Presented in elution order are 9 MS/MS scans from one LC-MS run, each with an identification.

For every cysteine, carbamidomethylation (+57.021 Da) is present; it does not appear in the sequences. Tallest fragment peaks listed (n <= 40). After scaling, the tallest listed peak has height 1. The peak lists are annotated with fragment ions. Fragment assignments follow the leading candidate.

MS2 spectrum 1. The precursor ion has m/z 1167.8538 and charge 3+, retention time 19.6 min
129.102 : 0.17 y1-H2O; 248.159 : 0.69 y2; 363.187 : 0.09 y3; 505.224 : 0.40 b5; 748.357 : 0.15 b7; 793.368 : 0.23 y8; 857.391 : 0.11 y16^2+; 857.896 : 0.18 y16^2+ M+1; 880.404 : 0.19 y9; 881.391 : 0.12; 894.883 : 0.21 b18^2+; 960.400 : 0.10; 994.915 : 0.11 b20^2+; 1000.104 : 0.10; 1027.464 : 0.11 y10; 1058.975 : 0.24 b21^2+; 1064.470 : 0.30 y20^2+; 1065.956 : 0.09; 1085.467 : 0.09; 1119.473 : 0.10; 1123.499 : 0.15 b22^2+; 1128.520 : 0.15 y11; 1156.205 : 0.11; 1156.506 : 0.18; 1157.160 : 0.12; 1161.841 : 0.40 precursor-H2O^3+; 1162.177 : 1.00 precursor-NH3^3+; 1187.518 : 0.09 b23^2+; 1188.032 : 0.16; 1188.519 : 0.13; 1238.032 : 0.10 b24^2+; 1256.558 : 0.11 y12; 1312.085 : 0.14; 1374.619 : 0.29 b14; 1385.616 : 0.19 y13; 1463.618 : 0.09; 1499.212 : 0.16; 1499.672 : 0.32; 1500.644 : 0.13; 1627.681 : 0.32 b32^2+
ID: SSSKDSRPSQAAGDNQGDEAKEQTFSGGTSQDTK
Confidence: fairly high, 90%
Precursor neutral mass: 3500.540 Da | Residues the ladder does not order: S1-D5, S6-R7, P8-D14, N15-D18, E19-A20, G27-Q31, T33-K34

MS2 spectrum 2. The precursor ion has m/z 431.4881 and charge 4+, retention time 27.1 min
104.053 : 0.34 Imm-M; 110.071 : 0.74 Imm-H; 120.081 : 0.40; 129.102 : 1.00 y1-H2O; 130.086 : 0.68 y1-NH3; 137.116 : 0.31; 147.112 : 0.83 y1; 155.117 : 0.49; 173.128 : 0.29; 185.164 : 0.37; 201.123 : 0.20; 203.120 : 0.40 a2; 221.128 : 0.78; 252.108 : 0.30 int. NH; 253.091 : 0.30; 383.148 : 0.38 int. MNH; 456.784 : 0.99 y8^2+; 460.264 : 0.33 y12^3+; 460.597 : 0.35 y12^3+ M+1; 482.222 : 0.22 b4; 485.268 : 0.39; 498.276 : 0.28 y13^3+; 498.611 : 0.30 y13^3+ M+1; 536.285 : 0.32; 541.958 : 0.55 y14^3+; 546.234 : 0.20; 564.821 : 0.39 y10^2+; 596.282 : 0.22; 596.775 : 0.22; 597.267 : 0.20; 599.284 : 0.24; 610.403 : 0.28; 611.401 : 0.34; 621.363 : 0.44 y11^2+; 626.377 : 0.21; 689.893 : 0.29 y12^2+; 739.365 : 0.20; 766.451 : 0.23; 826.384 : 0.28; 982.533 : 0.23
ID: VMNHITDGPRKDLVK
Confidence: high, 99%
Precursor neutral mass: 1721.923 Da | Residues the ladder does not order: T6-D7, G8-V14

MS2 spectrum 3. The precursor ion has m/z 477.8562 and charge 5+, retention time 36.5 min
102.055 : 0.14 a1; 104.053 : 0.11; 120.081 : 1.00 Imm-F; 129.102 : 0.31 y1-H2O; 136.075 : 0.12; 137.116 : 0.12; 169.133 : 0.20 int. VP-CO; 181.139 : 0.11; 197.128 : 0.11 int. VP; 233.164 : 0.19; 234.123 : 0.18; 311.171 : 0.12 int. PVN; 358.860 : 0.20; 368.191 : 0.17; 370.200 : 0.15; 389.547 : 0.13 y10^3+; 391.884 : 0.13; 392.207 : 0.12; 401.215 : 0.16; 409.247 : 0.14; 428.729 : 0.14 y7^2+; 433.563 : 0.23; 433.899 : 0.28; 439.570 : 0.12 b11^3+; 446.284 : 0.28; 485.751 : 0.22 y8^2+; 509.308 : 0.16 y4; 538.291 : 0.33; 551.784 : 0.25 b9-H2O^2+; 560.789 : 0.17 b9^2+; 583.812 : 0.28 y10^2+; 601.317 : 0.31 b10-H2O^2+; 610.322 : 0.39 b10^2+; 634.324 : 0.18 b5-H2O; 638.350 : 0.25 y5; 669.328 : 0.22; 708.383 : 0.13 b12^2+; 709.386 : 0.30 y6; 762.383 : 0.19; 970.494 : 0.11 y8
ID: EEHKKKNPEVPVNFAEFSKK
Confidence: fairly high, 90%
Precursor neutral mass: 2384.245 Da | Residues the ladder does not order: E1-E9, F17-K20

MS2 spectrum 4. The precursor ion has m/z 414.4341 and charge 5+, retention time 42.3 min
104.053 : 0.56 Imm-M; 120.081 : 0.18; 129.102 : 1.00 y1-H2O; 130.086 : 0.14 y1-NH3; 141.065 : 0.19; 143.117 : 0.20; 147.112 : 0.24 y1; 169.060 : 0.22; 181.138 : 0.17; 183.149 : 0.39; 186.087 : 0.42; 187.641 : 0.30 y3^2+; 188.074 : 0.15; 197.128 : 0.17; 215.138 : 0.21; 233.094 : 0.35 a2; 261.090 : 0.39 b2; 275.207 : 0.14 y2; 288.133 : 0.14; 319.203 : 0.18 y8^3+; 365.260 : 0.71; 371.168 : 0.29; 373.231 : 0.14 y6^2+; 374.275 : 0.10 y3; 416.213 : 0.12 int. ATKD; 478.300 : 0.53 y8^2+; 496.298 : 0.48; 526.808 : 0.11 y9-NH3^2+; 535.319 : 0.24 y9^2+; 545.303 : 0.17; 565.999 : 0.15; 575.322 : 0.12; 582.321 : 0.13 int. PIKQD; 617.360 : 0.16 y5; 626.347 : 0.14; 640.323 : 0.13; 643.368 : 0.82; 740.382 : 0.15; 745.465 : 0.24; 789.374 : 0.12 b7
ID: MEIATKDPLNPIKQDVKK
Confidence: high, 99%
Precursor neutral mass: 2067.134 Da | Residues the ladder does not order: M1-E2, I3-D7, P8-L9, P11-I12, Q14-D15

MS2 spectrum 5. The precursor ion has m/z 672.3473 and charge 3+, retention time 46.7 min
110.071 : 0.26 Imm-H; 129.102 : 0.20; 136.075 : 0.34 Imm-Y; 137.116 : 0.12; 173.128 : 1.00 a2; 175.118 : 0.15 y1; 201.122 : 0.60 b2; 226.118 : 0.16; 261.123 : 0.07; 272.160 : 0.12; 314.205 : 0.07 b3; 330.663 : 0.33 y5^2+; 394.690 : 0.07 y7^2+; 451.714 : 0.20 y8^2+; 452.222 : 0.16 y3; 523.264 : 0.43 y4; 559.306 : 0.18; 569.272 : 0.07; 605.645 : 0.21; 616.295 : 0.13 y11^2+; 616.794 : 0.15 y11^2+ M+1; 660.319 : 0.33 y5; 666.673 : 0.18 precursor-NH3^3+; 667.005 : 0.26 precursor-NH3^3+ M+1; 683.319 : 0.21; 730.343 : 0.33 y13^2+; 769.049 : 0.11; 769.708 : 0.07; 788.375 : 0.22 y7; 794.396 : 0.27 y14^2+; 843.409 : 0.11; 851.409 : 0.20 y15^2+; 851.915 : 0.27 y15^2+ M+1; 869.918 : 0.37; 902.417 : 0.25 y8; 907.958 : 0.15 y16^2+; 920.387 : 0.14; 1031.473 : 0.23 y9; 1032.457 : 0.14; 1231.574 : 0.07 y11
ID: SLLNKDLSLENGAHAYNR
Confidence: high, 99%
Precursor neutral mass: 2014.020 Da | Residues the ladder does not order: S1-L2, D6-L7, S8-L9, G12-A13, Y16-N17

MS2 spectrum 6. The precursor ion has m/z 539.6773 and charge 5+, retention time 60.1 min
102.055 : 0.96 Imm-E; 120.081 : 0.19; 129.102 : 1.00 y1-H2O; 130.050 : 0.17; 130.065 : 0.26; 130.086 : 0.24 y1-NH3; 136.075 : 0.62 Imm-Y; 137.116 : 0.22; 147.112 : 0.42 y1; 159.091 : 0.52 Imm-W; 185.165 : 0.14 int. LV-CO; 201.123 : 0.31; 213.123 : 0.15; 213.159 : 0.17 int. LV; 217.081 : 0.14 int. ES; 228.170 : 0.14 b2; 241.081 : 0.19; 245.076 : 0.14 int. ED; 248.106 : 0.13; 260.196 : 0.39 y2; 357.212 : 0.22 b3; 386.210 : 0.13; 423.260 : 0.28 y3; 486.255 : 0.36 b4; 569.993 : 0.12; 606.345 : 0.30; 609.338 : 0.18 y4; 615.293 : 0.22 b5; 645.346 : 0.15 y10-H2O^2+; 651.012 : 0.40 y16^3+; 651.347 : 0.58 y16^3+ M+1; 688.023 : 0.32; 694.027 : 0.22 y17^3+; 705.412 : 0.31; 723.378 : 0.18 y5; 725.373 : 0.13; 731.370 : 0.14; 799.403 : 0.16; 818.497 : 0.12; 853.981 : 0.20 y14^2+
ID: KVEEEEDESALKRSELVNWYLK
Confidence: high, 99%
Precursor neutral mass: 2693.350 Da | Residues the ladder does not order: K1-V2, D7-E8, S9-V17

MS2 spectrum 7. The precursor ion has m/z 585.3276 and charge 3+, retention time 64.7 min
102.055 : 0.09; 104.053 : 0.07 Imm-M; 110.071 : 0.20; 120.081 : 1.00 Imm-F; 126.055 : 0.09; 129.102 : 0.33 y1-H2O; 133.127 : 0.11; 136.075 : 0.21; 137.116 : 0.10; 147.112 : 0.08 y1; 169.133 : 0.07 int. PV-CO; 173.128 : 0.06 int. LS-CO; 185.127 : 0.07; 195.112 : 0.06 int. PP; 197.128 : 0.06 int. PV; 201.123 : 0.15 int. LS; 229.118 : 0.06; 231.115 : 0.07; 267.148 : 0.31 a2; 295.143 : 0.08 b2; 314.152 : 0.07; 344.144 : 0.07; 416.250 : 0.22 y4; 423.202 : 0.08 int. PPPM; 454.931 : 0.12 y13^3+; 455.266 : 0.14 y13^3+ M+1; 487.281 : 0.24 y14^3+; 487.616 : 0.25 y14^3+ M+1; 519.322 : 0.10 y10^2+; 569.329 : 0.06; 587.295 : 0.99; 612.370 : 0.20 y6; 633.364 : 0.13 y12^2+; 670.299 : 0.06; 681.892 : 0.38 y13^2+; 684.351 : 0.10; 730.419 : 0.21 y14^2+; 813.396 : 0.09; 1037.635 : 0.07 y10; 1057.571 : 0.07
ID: FFPPPMPLSKPVPATK
Confidence: fairly high, 90%
Precursor neutral mass: 1752.961 Da | Residues the ladder does not order: P5-M6, P7-K10, P11-V12, P13-T15

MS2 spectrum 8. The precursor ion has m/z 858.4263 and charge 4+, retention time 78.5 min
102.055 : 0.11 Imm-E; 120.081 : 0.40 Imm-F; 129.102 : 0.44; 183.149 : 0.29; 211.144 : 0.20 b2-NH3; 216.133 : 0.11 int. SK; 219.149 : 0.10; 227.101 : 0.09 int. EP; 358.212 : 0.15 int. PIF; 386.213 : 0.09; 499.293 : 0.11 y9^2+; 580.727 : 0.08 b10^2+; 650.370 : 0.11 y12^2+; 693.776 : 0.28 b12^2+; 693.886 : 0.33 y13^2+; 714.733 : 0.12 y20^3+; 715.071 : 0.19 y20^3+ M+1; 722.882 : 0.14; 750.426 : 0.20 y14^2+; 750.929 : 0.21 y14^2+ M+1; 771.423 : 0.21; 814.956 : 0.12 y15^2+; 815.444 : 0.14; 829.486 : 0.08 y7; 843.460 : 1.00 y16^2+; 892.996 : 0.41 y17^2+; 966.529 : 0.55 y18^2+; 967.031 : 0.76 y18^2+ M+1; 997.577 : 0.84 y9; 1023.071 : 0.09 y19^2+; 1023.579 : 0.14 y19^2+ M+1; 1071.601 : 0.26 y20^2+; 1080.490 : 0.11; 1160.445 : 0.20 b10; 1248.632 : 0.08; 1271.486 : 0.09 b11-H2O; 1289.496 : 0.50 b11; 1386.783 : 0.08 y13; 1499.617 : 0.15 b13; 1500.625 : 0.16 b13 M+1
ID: VKEVEDDDDDEPIFVGEISSSKPAISNILNR
Confidence: fairly high, 90%
Precursor neutral mass: 3429.676 Da | Residues the ladder does not order: V1-D10, S20-K22, P23-A24, I25-R31

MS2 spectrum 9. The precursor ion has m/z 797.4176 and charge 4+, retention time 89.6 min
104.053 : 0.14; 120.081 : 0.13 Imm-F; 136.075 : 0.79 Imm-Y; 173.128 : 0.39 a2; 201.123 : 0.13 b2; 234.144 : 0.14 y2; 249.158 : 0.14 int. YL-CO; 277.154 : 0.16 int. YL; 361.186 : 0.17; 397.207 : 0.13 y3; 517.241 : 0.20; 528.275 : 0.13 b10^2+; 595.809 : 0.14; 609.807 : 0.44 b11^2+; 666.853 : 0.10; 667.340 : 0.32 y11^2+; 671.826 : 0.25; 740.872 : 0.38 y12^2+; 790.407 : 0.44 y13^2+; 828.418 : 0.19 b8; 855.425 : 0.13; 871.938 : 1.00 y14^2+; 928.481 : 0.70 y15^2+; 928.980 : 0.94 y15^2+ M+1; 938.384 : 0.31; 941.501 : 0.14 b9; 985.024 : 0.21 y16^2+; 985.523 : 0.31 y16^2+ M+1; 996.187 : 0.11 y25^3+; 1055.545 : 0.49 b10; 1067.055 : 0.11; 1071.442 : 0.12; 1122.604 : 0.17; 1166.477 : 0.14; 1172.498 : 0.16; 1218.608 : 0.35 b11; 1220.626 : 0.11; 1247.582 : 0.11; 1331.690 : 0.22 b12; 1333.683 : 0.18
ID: SLADRLGDLNYLIYVFPDRPKDEVYSK
Confidence: fairly high, 90%
Precursor neutral mass: 3185.641 Da | Residues the ladder does not order: S1-L2, A3-D8, P17-V24, S26-K27

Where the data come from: Species of origin: Homo sapiens. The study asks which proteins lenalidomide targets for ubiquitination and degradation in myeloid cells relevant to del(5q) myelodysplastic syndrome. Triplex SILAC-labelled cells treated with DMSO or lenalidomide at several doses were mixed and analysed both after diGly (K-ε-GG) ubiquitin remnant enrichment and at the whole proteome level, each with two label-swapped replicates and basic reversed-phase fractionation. Recorded for this sample: extract: whole proteome; method: triplex SILAC (light/medium/heavy), basic reversed-phase fractionation, Q Exactive; silac mix: light lenalidomide 1 uM, medium lenalidomide 10 uM, heavy DMSO; fraction: 06. Proteolytic enzyme: trypsin. Fragmentation was done with HCD.